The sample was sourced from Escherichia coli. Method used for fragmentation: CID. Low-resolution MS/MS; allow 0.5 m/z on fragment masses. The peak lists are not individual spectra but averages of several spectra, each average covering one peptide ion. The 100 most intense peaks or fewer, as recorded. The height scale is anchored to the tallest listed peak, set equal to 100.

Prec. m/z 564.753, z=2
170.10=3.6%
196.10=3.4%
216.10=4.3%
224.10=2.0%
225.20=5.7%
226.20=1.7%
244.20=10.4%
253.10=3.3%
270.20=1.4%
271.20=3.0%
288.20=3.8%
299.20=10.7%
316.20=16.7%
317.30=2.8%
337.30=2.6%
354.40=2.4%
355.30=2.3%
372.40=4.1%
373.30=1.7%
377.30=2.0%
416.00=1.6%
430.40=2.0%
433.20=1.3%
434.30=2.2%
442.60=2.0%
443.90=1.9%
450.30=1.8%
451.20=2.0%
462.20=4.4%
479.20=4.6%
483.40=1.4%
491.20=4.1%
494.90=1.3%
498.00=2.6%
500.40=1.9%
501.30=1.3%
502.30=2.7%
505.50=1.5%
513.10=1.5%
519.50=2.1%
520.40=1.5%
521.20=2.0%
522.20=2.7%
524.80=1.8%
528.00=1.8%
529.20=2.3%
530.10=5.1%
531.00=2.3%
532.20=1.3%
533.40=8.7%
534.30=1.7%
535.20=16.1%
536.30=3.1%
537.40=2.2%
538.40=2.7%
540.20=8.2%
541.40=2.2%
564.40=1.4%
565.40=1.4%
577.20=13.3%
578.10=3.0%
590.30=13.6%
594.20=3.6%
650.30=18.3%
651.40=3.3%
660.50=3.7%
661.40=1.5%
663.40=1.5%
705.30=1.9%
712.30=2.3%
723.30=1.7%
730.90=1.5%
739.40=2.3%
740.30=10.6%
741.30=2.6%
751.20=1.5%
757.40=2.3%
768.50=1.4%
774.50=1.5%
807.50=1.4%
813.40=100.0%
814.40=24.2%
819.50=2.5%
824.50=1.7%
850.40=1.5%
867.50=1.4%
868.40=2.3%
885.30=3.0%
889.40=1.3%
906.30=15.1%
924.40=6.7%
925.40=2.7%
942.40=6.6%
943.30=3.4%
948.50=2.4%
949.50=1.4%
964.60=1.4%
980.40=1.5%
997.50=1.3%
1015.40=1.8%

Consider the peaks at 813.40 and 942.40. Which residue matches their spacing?
Between the peaks lies a gap of 129.00, matching glutamate (E), for which the residue mass is 129.04.

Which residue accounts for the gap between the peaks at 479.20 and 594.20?
The distance between the peaks is 115.00, which fits the residue mass of aspartate (D), 115.03.

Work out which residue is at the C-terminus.
Lysine (K)

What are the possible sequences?
WEYDYQPK
Certainty: 99%
Other candidates: none

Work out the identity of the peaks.
y2 = 244.20; y4 = 535.20; y5 = 650.30; y6 = 813.40; y7 = 942.40; b2 = 316.20; b3 = 479.20; b4 = 594.20; b5 = 757.40; b6 = 885.30; y7-H2O = 924.40; b4-NH3 = 577.20; b5-NH3 = 740.30; b6-NH3 = 868.40; a2 = 288.20; y4 isotope = 536.30; b4-NH3 isotope = 578.10; y5 isotope = 651.40; b5-NH3 isotope = 741.30; y6 isotope = 814.40; y7 isotope = 943.30

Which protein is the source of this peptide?
Oxygen-dependent coproporphyrinogen-III oxidase (hemF, P36553), residues 274 to 281.

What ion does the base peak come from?
Ion: y6. m/z: 813.40. Corresponds to the last 6 residues (YDYQPK), charge 1+.

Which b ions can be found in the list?
b2, b3, b4, b5 and b6.

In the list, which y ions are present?
y2, y4, y5, y6 and y7.